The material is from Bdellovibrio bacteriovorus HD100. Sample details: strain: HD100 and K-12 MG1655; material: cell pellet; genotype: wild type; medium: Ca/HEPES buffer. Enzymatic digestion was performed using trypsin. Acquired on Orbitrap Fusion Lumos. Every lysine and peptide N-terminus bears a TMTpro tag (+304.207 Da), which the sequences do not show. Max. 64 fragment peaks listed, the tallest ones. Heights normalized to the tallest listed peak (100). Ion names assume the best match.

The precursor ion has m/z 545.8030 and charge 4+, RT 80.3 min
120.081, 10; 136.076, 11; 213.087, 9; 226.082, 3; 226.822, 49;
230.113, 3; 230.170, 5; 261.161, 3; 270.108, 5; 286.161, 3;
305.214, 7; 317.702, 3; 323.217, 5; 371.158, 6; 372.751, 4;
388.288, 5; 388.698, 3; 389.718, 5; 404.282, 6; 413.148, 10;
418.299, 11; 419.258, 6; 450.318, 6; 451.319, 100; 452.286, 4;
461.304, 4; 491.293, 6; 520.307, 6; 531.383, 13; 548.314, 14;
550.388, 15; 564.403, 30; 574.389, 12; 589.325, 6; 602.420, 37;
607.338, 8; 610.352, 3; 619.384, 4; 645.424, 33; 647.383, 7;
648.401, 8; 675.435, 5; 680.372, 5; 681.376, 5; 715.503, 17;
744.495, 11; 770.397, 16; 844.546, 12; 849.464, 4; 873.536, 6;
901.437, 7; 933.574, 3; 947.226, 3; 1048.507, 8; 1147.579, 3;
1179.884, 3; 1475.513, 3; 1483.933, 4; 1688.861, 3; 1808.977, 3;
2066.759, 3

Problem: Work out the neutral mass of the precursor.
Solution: The calculation (m/z − 1.00728) × 4 returns 2179.183 Da.

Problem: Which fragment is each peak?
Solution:
451.319  y1
564.403  y2
419.258  b1
520.307  b2
607.338  b3
770.397  b4
901.437  b5
1048.507  b6
1147.579  b7
589.325  b3-H2O
270.108  internal-GPD
371.158  internal-TGPD
120.081  immonium F
136.076  immonium Y
305.214  intact tag

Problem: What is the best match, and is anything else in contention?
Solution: NTSYMFVTGPDVIK (confidence 0.99)

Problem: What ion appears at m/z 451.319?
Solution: The ion y1 accounts for m/z 451.319: the last residue (K), charge 1+.